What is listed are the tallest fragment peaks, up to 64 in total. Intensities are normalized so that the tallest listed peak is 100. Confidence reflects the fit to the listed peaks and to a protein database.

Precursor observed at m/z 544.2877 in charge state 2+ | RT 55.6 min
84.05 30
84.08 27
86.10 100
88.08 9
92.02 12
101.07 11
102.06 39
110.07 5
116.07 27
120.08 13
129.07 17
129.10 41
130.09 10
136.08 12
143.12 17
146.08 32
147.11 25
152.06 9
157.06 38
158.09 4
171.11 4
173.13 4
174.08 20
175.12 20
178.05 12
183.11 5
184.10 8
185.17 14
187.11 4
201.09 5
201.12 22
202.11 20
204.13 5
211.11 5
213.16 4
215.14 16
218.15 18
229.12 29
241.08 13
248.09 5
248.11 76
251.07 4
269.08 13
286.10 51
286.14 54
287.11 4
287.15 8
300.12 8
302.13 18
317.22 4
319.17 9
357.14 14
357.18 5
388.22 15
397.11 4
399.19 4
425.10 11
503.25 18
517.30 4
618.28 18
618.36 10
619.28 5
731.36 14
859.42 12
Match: (+27.99)-QEAITEAVAK
Conf.: probable
PTMs: formylation on the N-terminus | Molecular formula: C46H78N12O18 | Matched intensity: 45% | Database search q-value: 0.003 | Protein: aspartate carbamoyltransferase (Tb05.6E7.770, Q57U84) | Protein positions: 117-126 | Protein's organism: Trypanosoma brucei | Observed mass: 1086.561 Da | Residues whose order the peaks leave open: E6-A7
Assignments:
84.05 → imm(E-H2O)
84.08 → imm(K-NH3)
86.10 → imm(L/I)
101.07 → imm(Q)
102.06 → imm(E)
129.07 → a1
129.10 → y1-H2O
130.09 → y1-NH3
147.11 → y1
157.06 → b1
201.12 → y2-NH3
218.15 → y2
269.08 → b2-NH3
286.10 → b2
302.13 → int(TEA)
317.22 → y3
357.14 → b3
517.30 → y5
618.36 → y6

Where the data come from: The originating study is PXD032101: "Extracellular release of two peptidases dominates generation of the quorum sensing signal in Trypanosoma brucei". Sample: Trypanosoma brucei. Conditions of this sample: material: culture supernatant (released proteins); medium: Creek's Minimal Medium without serum; time: stumpy form; extract: acetone-precipitated protein, in-gel trypsin digest. The protease used was trypsin. Mass spectrometer: Q Exactive.